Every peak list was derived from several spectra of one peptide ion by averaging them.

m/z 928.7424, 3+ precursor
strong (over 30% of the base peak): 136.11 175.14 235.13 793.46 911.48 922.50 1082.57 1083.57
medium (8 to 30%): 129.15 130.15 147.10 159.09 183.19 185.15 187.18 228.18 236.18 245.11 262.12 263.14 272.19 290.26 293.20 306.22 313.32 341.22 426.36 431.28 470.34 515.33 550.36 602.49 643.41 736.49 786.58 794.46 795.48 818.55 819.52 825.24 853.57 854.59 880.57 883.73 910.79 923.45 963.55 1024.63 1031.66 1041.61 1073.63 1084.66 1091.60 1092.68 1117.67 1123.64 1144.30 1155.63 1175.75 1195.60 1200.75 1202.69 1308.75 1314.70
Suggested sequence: AAYEDEDAVHLVM[Oxidation]ELC[Carbamidomethyl]EGGELFDR (high, 98%)
Intensity explained: 36%
Order not fixed by the main ion series: A1-Y3, D5-E14, G19-E20, L21-F22
Identified fragments: 136.11 imm Y; 175.14 y1; 272.19 y2-H2O; 290.26 y2; 306.22 b3; 550.36 y4; 736.49 y6; 793.46 y7; 922.50 y8; 923.45 y8 iso1; 1082.57 y9; 1083.57 y9 iso1; 1175.75 y20++; 1195.60 y10

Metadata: The sample was prepared from Zea mays. MS2 fragmentation method: HCD. The fragment scans are low resolution (about ±0.5 m/z).